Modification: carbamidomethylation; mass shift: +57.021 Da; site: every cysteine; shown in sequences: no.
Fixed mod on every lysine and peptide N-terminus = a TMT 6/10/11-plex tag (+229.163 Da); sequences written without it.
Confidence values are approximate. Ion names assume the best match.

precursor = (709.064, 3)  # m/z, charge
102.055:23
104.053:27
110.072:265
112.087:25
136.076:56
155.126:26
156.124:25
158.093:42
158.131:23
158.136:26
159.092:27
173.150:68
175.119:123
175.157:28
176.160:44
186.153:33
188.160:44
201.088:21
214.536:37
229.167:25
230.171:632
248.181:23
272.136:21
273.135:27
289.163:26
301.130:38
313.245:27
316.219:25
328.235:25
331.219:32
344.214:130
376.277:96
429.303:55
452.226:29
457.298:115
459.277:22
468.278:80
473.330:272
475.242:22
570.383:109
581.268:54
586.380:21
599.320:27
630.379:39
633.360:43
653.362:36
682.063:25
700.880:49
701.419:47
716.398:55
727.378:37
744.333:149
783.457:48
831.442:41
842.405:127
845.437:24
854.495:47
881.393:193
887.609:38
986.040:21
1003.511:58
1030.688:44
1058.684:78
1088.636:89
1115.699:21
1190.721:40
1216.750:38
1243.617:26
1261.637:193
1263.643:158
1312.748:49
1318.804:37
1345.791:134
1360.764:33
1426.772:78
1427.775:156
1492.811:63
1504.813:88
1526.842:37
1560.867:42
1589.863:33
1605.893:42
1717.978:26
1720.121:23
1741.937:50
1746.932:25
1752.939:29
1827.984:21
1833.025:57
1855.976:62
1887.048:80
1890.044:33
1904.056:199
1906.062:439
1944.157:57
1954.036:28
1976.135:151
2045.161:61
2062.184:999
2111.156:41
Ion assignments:
102.055  immonium E
104.053  immonium M
230.171  intact tag
316.219  a_1
344.214  b_1
376.277  y_1
429.303  a_2
457.298  b_2
473.330  y_2
570.383  b_3
633.360  y_3
701.419  b_4
716.398  y_4-CH4SO
845.437  y_5-CH4SO
1003.511  y_7-CH4SO
1030.688  a_5
1058.684  b_5
1115.699  b_6
1216.750  b_7
1345.791  b_8
1360.764  y_8-CH4SO
1717.978  y_11-CH4SO
Rank 1: NLIMKGTEM(+15.99)CPK - secure
Calculated mass: 2124.1714 Da | Matched intensity: 27% | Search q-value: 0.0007

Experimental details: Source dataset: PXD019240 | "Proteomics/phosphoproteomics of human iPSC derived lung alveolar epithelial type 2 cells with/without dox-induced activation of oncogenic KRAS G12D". The sample was sourced from Homo sapiens. Sample conditions: strain: iPSC line with NKX2-1 GFP and SFTPC tdTomato reporters; material: iPSC-derived alveolar epithelial type 2 cells; genotype: doxycycline-inducible KRAS G12D in AAVS1; extract: whole proteome; tmt mix: doxycycline vs vehicle. The peptides come from proteins digested with trypsin. Spectra were acquired on Q Exactive HF-X. Fragment peaks have been charge-reduced to 1+ wherever their charge could be determined.